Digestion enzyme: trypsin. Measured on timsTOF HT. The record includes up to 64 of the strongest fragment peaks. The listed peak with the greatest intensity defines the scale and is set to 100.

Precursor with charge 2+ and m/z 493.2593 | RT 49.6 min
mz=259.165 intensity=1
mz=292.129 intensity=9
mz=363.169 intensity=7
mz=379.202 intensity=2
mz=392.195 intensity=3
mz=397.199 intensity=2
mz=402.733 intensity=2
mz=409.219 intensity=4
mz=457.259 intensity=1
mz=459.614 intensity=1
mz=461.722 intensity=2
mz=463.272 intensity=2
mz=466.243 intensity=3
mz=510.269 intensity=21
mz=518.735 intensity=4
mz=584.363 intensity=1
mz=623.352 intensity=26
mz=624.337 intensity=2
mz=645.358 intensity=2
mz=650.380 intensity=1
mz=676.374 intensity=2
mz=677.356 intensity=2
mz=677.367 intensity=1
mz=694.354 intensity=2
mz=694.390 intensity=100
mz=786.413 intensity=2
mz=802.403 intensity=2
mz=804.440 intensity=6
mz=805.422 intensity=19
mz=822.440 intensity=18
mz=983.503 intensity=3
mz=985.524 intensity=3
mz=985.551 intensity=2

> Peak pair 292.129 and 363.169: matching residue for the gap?
Spacing 71.040 -> alanine (A), residue mass 71.037.

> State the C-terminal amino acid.
Arginine, i.e. R.

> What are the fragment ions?
694.390 = y6, 623.352 = y5, 510.269 = y4, 805.422 = y7-NH3, 822.440 = y7, 292.129 = b2, 363.169 = b3, 804.440 = y7-H2O, 409.219 = y3, 392.195 = y3-NH3, 676.374 = y6-H2O, 677.367 = y6-NH3

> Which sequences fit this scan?
YQALTFSR
ID confidence: high